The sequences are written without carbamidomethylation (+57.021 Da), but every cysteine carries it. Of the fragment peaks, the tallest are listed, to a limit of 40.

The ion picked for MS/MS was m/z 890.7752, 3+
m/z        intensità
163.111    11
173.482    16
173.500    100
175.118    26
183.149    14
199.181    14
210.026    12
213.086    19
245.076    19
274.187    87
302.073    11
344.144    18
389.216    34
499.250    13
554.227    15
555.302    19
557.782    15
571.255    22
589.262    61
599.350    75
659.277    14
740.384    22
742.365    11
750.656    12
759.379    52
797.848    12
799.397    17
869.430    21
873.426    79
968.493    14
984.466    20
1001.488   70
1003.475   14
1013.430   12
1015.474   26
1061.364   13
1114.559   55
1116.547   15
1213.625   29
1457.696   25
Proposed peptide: PDFTQPISEVVDEVIQNCPIDVR
ID confidence: secure
PTMs: only the fixed ones; Chemical formula: C116H184N30O40S; Precursor mass error: +1.2 ppm; Explained intensity: 67%; Cleavages seen: 15 of 22; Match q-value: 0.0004; Taxon: Mus musculus; Measured neutral mass: 2669.304 Da; Stretches of unproven order: P1-D2, F3-Q5, P6-I7, S8-E9, D12-E13, P19-I20
Assigned peaks: y1 at 175.118, b2 at 213.086, internal-DE at 245.076, y2 at 274.187, internal-VDE at 344.144, y3 at 389.216, y9(2+) at 557.782, b5-18 at 571.255, b5 at 589.262, y5 at 599.350, y6-17 at 742.365, y6 at 759.379, b7 at 799.397, y7 at 873.426, y8-17 at 984.466, y8 at 1001.488, b9 at 1015.474, b10 at 1114.559, b11 at 1213.625, b13 at 1457.696

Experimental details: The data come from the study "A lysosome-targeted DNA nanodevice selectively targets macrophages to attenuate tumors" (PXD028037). Sample origin: Mus musculus. Digest: trypsin. Run on Orbitrap Fusion Lumos, fragmented with HCD.